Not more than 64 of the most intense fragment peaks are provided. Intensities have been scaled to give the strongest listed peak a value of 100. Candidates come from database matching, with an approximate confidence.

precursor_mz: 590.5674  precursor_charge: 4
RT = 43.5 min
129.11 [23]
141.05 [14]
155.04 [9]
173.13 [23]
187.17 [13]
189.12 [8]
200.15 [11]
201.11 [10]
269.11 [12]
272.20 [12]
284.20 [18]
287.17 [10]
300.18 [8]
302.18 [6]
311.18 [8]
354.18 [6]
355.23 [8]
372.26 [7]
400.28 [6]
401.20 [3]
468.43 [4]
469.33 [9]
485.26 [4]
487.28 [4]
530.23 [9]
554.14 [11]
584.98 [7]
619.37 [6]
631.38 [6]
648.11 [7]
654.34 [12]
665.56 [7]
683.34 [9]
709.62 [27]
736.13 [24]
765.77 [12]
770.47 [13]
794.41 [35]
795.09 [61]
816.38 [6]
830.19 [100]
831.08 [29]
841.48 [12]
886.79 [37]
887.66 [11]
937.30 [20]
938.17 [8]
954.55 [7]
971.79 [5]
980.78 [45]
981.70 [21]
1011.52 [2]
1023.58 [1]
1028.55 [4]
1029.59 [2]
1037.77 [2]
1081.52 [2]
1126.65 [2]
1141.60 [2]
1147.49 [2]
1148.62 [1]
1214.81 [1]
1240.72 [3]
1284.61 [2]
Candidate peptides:
* AGASISTLAGLSLREGEDQKEVK - near certain
Molecular formula: C99H171N29O37 | Error: +0.6 ppm | Backbone bonds with an ion: 11 of 22 | From protein: Dynactin subunit 4 (Dctn4, Q8CBY8) | Species: Mus musculus | Precursor neutral mass: 2358.240 Da | Order not fixed by the main ion series: A1-G2, S12-D18, Q19-K23
Ions assigned: 129.11: b2+, 200.15: b3+, 269.11: b4-H2O+, 287.17: b4+, 372.26: a5+, 400.28: b5+, 469.33: b6-H2O+, 485.26: y4-H2O+, 487.28: b6+, 530.23: y14+++, 631.38: y5+, 654.34: y18+++, 683.34: b8-H2O+, 709.62: y12++, 765.77: y13++, 794.41: y14++, 830.19: y15++, 886.79: y16++, 937.30: y17++, 980.78: y18++

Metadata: The material is from Mus musculus. The sample: strain: TX1072 female embryonic stem cell line or derived clone; material: embryonic stem cell nuclear extract; extract: anti-FLAG immunoprecipitation, on-bead digest. The protease here was trypsin. Spectra from Orbitrap Fusion, fragmentation method HCD. Fragment masses are of low resolution, good to about 0.5 m/z.